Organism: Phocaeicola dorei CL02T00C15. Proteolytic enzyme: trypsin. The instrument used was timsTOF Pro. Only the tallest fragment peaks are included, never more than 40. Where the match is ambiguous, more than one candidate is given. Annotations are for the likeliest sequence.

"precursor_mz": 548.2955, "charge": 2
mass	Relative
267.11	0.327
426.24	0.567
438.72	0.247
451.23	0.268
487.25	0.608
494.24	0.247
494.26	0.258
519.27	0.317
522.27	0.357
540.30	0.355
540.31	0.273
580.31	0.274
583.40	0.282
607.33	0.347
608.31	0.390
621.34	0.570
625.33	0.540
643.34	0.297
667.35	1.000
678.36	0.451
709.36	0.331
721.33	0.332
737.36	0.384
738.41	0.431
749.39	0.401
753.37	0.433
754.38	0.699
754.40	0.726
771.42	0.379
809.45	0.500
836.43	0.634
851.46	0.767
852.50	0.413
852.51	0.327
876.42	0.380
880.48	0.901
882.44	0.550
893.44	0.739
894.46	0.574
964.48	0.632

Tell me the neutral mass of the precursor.
1094.576 Da [(m/z − 1.00728) × 2].

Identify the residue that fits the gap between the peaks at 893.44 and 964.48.
The gap is 71.04, which matches alanine (A), residue mass 71.04.

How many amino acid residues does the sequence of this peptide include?
A total of 11 residues.

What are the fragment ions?
451.23 = int(ALHE), 608.31 = b6, 625.33 = y6, 709.36 = a7, 737.36 = b7, 738.41 = y7, 809.45 = y8, 836.43 = b8, 876.42 = b9-NH3, 880.48 = y9, 893.44 = b9, 964.48 = b10

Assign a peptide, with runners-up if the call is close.
  TNAALHEVGAL (0.99)

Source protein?
Malate dehydrogenase (mdh, A0A412Z0P5), residues 303 to 313.

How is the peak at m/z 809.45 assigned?
The signal at m/z 809.45 corresponds to y8, namely the last 8 residues (ALHEVGAL), charge 1+.

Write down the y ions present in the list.
y6, y7, y8 and y9.

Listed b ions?
b6, b7, b8, b9 and b10.